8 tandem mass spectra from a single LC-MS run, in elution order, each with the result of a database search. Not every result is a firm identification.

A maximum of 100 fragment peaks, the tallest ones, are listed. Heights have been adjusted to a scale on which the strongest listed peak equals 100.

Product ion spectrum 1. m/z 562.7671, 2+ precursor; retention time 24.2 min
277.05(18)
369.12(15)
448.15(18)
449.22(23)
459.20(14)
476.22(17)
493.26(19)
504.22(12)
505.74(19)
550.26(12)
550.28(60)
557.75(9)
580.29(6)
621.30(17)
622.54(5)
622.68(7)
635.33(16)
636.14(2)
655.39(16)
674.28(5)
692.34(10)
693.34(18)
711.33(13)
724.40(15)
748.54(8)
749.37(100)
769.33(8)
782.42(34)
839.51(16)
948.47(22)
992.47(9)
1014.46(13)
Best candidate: GGGGFGAAGGFGGR - 0.90
Order not fixed by the main ion series: G3-F5, G10-R14
Ions assigned: {"y5": 493.26, "y6": 550.28, "y7": 621.30, "y8": 692.34, "y9": 749.37, "y12++": 505.74, "b7": 504.22, "y5-NH3": 476.22}

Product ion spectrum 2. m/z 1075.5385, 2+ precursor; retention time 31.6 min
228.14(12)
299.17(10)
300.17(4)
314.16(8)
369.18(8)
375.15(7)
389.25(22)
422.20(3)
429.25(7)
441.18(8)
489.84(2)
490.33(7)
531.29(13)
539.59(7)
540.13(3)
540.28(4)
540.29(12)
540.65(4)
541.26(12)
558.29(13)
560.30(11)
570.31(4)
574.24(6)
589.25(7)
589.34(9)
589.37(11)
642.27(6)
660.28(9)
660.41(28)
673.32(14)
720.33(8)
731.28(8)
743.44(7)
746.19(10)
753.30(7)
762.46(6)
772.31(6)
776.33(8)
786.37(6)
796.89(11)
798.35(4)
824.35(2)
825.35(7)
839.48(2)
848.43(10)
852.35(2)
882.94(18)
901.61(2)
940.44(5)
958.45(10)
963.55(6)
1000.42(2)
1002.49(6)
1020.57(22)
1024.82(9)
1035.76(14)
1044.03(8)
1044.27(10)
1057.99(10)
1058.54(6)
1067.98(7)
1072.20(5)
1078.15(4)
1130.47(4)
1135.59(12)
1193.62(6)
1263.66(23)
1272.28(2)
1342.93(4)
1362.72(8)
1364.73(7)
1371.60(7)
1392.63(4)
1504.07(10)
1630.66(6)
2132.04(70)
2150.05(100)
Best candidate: QVASATN(+0.98)DVAGDGTTTATVLTR - 0.98
Order not fixed by the main ion series: Q1-V2, A5-T6, T18-V19, L20-R22
Ions assigned: {"y3": 389.25, "y5": 589.37, "y6": 660.41, "y9": 963.55, "y10": 1020.57, "y11": 1135.59, "y13": 1263.66, "y14": 1362.72, "y16++": 796.89, "y18++": 882.94, "b2": 228.14, "b3": 299.17, "b6": 558.29, "b7": 673.32, "b10": 958.45, "y7-H2O": 743.44, "y21-H2O++": 1002.49, "b4-NH3": 369.18, "b6-H2O": 540.28, "b6-NH3": 541.26, "b10-H2O": 940.44, "b15-H2O": 1371.60, "internal-SATN(+0.98)": 375.15}

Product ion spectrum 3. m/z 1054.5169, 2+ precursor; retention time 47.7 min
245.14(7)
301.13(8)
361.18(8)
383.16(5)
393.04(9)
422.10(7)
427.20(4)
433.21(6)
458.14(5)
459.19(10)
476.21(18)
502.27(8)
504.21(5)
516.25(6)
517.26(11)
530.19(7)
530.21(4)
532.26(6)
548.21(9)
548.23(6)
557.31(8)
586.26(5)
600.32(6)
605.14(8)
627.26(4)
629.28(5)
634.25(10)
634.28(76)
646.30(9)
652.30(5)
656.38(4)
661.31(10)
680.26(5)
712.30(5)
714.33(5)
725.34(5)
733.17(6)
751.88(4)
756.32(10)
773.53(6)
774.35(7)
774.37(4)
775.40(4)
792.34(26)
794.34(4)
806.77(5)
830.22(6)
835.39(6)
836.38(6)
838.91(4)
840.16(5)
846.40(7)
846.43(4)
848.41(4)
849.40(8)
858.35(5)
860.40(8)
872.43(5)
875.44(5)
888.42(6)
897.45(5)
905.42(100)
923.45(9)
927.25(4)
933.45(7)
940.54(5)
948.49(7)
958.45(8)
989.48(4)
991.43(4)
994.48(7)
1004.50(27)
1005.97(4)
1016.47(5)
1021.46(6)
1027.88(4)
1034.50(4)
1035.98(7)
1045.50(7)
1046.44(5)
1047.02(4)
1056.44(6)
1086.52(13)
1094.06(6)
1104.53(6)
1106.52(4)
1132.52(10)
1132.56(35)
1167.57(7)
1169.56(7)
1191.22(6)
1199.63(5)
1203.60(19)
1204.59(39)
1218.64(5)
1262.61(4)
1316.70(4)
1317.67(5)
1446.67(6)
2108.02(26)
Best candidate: MISTTEEIAQVGTISAN(+0.98)GER - 0.98
Order not fixed by the main ion series: M1-T4, T5-E7, T13-I14, S15-A16, G18-R20
Ions assigned: {"y3": 361.18, "y4": 476.21, "y6": 634.28, "y8": 848.41, "y10": 1004.50, "y11": 1132.56, "y13": 1316.70, "b4": 433.21, "b7": 792.34, "b8": 905.42, "b10": 1104.53, "b11": 1203.60, "y9-NH3": 888.42, "y18-H2O++": 923.45, "b5-H2O": 516.25, "b7-H2O": 774.35, "b9-H2O": 958.45, "b10-H2O": 1086.52, "parent-H2O++": 1045.50, "parent": 2108.02}

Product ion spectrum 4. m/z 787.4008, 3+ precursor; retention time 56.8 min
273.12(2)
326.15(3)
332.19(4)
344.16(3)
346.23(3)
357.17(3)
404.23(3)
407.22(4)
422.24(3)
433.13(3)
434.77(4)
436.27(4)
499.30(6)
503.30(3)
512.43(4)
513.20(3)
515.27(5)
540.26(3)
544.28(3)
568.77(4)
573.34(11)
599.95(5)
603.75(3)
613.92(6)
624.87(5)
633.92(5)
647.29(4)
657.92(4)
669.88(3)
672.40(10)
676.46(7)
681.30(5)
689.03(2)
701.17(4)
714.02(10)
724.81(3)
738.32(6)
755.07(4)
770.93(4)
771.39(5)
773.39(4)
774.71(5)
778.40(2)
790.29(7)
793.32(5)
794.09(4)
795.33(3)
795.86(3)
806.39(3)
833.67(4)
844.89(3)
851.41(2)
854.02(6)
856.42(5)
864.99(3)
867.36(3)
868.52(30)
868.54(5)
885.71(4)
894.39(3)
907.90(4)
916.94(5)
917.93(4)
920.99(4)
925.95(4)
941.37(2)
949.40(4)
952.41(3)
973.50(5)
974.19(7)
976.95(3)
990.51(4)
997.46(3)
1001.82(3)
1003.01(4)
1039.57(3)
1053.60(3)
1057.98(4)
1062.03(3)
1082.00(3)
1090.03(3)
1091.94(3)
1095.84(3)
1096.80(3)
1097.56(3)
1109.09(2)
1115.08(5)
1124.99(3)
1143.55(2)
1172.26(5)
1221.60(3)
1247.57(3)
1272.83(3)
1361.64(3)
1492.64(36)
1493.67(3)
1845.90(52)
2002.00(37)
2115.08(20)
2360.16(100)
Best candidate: MNLGVGAYRDDN(+0.98)GQPVVLDAVR - 0.75; alternatively none of these - 0.25
Ions assigned: {"y5": 573.34, "y6": 672.40, "y8": 868.52, "y8++": 434.77, "y10": 1053.60, "y17": 1845.90, "y19": 2002.00, "y20": 2115.08, "y21++": 1115.08, "b5": 515.27, "b8": 806.39, "b14": 1492.64, "b16++": 844.89, "b14-NH3++": 738.32, "parent": 2360.16}

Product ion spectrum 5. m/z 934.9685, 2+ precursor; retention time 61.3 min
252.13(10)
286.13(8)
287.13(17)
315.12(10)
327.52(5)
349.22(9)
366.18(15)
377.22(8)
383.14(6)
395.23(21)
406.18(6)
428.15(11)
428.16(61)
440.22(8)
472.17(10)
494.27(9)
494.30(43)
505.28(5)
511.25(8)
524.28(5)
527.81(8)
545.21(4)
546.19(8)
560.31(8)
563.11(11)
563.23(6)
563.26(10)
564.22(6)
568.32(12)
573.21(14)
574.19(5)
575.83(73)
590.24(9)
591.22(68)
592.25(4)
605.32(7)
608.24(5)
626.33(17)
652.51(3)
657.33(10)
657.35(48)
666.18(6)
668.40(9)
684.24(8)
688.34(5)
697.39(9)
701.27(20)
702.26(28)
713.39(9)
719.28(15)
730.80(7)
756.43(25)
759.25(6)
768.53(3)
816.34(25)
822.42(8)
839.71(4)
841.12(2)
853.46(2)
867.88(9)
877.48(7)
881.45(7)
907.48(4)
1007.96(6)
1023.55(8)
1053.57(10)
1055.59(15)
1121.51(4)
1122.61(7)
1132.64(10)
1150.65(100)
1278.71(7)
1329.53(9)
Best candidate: C(+57.02)GIN(-17.03)YQPPTVVPGGDLAK - 0.40; alternatively none of these - 0.60
Ions assigned: {"y6": 560.31, "y7": 657.35, "y8": 756.43, "y12": 1150.65, "y12++": 575.83, "y13": 1278.71, "b4": 428.16, "b5": 591.22, "b6": 719.28, "b7": 816.34, "y12-H2O": 1132.64, "b5-H2O": 573.21, "b5-NH3": 574.19, "b6-H2O": 701.27, "b6-NH3": 702.26, "a5": 563.23, "internal-PPTVV": 494.30, "internal-PGGDLA": 511.25}

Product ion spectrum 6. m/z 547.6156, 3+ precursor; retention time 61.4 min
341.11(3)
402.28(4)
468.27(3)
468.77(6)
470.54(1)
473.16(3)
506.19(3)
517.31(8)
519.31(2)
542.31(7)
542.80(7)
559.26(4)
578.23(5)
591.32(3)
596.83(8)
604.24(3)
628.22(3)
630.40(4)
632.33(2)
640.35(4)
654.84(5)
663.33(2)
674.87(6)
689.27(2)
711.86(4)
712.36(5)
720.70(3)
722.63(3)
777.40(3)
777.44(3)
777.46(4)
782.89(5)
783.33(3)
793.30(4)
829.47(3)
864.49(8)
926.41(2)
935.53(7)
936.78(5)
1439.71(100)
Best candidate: SLN(+0.98)N(+0.98)QFASFIDKVR - 0.65; alternatively SLN(+0.98)NQ(+0.98)FASFIDKVR - 0.15; alternatively SLNN(+0.98)Q(+0.98)FASFIDKVR - 0.15
Ions assigned for the leading candidate: {"y3": 402.28, "y4": 517.31, "y5": 630.40, "y6": 777.46, "y7": 864.49, "y8": 935.53, "y8++": 468.27, "y13++": 777.40, "y10-H2O++": 596.83, "y11-NH3++": 654.84, "y12-H2O++": 711.86, "y12-NH3++": 712.36, "b6-NH3": 689.27, "internal-N(+0.98)N(+0.98)QF": 506.19}

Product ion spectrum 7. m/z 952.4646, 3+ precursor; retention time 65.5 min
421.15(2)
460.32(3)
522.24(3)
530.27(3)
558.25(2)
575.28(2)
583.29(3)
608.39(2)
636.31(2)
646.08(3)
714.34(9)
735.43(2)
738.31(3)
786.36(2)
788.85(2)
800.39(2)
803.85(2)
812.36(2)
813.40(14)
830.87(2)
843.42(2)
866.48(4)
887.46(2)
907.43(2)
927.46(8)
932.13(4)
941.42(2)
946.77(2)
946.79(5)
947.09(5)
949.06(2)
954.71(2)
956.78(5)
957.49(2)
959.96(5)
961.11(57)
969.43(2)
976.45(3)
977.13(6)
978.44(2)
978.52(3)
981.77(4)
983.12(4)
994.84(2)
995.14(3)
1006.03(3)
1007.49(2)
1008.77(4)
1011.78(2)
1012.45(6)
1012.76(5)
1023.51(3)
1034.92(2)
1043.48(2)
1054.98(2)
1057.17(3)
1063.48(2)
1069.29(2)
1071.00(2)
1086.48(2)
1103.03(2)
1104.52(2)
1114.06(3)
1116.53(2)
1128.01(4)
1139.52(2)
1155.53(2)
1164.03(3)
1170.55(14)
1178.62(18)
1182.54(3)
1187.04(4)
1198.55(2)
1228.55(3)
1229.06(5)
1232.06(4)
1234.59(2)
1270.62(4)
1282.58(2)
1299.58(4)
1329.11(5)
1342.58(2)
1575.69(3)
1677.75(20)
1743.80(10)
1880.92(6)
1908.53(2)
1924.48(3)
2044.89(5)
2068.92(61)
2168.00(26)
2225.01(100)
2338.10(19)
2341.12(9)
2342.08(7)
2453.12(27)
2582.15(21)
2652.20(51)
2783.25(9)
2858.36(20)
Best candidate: AKN(+0.98)GDAWVEAAGQQYSPSQMGAFVLTK - 0.60; alternatively none of these - 0.40
Ions assigned: {"y4": 460.32, "y7": 735.43, "y8": 866.48, "y11": 1178.62, "b6": 558.25, "b10": 1043.48, "b10++": 522.24, "b13": 1299.58, "b14++": 714.34, "b16": 1677.75, "b23++": 1198.55, "b13-NH3": 1282.58, "b16-NH3++": 830.87, "parent-NH3+++": 946.79}

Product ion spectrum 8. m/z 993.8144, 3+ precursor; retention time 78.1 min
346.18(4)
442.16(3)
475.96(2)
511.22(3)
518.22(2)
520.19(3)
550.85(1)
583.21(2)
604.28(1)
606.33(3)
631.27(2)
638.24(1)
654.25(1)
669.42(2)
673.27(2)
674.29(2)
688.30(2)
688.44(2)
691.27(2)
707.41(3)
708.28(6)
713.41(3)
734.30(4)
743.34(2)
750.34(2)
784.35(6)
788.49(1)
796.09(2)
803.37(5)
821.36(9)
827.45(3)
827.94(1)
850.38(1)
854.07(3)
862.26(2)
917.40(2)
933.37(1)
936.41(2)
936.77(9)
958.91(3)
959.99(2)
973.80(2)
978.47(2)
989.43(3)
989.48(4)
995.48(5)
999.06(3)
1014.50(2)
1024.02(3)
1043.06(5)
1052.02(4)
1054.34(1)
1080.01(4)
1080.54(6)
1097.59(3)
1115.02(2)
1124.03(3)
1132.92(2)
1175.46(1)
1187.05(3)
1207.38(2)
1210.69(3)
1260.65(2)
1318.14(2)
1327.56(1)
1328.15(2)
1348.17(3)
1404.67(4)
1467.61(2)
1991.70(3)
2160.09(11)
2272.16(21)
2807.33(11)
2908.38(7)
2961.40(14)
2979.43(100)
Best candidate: ATN(+0.98)GDTFLGGEDFDNTILNYLVGEFKK - 0.85; alternatively none of these - 0.15
Order not fixed by the main ion series: N3-G4, T6-F7, G9-F13, D14-I17, N19-L21, V22-K27
Ions assigned: {"y6": 707.41, "y9": 1097.59, "y10": 1210.69, "y14++": 827.45, "y20": 2272.16, "y22++": 1260.65, "y23++": 1318.14, "y25": 2807.33, "y26": 2908.38, "b7": 708.28, "b8": 821.36, "y17-NH3++": 1014.50, "b5-H2O": 442.16, "b7-NH3": 691.27, "b8-H2O": 803.37, "b10-H2O": 917.40, "parent": 2979.43}

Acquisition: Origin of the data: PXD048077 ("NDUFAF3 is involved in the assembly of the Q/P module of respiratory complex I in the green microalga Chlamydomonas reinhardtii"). The sample was prepared from Chlamydomonas reinhardtii. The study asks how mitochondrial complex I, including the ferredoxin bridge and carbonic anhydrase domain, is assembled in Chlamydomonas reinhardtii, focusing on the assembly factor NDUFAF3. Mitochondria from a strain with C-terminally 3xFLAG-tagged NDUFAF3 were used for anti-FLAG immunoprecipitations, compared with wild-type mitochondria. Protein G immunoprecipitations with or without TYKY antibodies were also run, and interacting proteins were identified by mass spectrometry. The peptides result from digestion with trypsin. Instrument for these spectra: Q Exactive.